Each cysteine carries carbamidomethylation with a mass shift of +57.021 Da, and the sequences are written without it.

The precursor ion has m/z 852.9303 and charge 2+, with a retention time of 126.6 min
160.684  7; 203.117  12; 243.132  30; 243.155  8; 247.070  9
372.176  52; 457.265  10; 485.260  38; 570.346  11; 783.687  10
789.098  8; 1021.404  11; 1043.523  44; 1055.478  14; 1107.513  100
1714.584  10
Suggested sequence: IEELLPTGSVDQM(+15.99)TR (good)
Formula: C71H121N19O27S; Calculated mass: 1703.8400 Da; Explained intensity: 61%; Cleavages seen: 4 of 14; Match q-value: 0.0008; Protein: Serpin domain-containing protein (LOC112293975, A0A2K1L3A3); Location: 151-165; Organism: Physcomitrium patens; Observed mass: 1703.846 Da; Stretches of unproven order: I1-E2, P6-R15
Labelled peaks: 1107.51: y10 | 243.13: b2 | 372.18: b3 | 485.26: b4 | 457.27: a4

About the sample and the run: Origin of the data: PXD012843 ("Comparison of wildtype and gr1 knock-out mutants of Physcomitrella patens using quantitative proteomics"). Source organism: Physcomitrium patens. Recorded for this sample: material: protonema; treatment: low light; mixed genotypes: wild type background (plastid roGFP2 sensor line) and gr1 knockout. The sample was digested using trypsin. Precursors were fragmented using HCD; instrument: Q Exactive.